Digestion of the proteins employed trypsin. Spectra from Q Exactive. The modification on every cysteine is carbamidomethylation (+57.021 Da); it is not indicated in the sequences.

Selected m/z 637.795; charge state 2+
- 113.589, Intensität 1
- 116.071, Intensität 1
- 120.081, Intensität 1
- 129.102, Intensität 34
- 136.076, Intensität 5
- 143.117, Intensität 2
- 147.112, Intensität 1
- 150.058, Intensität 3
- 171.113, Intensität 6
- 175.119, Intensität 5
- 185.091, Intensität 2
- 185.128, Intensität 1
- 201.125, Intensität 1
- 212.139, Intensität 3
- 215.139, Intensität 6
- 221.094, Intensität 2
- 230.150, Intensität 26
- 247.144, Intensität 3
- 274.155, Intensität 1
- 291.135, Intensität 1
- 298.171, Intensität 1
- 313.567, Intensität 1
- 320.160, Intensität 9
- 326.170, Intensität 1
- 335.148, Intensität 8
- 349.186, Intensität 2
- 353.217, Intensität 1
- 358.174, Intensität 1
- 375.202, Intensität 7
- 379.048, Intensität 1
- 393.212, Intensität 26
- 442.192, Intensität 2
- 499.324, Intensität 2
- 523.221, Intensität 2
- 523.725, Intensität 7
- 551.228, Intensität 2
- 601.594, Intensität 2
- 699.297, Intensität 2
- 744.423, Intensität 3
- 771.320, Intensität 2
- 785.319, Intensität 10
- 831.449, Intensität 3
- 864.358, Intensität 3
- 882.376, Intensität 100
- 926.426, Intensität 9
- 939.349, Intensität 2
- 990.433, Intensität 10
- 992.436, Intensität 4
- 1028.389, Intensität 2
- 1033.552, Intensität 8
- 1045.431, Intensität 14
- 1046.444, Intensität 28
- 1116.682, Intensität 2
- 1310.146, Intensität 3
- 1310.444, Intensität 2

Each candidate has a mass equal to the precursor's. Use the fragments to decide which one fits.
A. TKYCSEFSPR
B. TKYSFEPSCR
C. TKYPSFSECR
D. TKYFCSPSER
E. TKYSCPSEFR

The answer is C, TKYPSFSECR.

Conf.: firm
Identified fragments:
- 120.081: imm. F
- 136.076: imm. Y
- 175.119: y1
- 185.091: internal PS
- 212.139: b2-H2O
- 230.150: b2
- 335.148: y2
- 375.202: b3-H2O
- 393.212: b3
- 523.221: y8++
- 551.228: y4
- 785.319: y6
- 864.358: y7-H2O
- 882.376: y7
- 1045.431: y8